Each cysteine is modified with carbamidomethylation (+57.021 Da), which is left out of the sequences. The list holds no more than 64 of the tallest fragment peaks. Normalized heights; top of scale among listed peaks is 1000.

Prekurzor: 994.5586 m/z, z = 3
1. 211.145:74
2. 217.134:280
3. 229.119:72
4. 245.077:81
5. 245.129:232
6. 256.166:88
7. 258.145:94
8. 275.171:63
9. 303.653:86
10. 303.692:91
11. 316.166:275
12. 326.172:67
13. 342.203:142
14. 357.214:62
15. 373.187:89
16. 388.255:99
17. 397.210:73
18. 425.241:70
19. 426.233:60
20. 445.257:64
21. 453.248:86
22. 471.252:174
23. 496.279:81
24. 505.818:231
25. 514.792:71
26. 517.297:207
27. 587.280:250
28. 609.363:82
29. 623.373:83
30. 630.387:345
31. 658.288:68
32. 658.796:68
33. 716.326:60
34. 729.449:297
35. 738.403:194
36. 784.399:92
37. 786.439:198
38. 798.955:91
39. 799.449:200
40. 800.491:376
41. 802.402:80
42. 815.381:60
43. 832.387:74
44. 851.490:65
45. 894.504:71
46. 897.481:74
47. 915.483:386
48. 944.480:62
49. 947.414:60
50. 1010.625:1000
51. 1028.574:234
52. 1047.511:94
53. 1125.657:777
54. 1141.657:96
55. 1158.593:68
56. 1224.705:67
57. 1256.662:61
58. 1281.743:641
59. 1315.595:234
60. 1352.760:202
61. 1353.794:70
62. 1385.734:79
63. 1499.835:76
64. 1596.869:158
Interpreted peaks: y9 1010.625 | y10 1125.657 | y12 1281.743 | b9 915.483 | y7 800.491 | y5 630.387 | y6 729.449 | PF-CO internal 217.134 | PFA internal 316.166 | PFAGVD internal 587.280 | b10 1028.574 | PF internal 245.129 | y9++ 505.818 | y4 517.297 | y13 1352.760 | b5 471.252 | y15 1596.869 | LLD internal 342.203 | y3 388.255 | b11 1141.657 | y2-NH3 258.145 | b8-H2O 784.399 | y15++ 798.955 | PFAG internal 373.187 | b3 256.166 | b5-H2O 453.248 | PIAVLE internal 623.373 | DE internal 245.077 | b8 802.402 | b13 1385.734 | y14 1499.835 | b9-H2O 897.481 | PI internal 211.145 | DPIA internal 397.210 | LD internal 229.119 | VDPI internal 425.241 | y11 1224.705 | DPI internal 326.172 | y2 275.171 | b4 357.214
Likeliest peptide: ALATNPSFILLDEPFAGVDPIAVLEIQK
Reliability: 90%
Calculated monoisotopic mass: 2980.6161 Da | Precursor mass error: +12.7 ppm | Observed mass: 2980.654 Da | Order not shown by the fragments: A1-A3, P6-F8, D12-E13, P20-I21, Q27-K28

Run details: The biological source of the sample is Burkholderia sp. H5.7(2011). Sample details: strain: SRS-46; genome: SAMN08567954; material: cells; treatment: untreated (no uranium); dose: 0 µM uranium; time: 1 day; medium: 4 M medium with 0.04% yeast extract. Enzyme: trypsin. The spectra were recorded on Q Exactive.